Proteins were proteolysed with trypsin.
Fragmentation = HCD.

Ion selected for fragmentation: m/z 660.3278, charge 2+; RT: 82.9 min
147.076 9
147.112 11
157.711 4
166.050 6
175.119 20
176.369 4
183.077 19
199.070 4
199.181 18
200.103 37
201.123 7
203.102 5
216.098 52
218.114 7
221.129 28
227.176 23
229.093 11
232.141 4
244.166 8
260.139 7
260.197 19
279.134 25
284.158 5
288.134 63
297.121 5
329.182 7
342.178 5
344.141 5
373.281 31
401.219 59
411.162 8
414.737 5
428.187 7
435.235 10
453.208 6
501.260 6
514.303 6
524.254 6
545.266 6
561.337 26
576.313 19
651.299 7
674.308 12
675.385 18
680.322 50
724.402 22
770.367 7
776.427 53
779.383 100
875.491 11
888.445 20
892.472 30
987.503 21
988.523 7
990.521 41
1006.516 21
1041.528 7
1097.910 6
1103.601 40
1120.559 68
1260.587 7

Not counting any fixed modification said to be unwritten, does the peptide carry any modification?
No reportable modification.

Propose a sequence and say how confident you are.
{"AQNNIVNMRPY": "confident"}

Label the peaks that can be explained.
279.13: y2
435.24: y3
680.32: y5
779.38: y6
892.47: y7
1006.52: y8
1120.56: y9
200.10: b2
428.19: b4
1041.53: b9
183.08: b2-NH3
297.12: b3-NH3
411.16: b4-NH3
342.18: int NNI
501.26: int VNMR

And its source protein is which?
ATP synthase gamma chain (atpG, Q6MGM6, Bdellovibrio bacteriovorus), residues 35 to 45.

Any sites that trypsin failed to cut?
None present.

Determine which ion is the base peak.
The identity of the m/z 779.383 peak is y6: the last 6 residues (VNMRPY), charge 1+.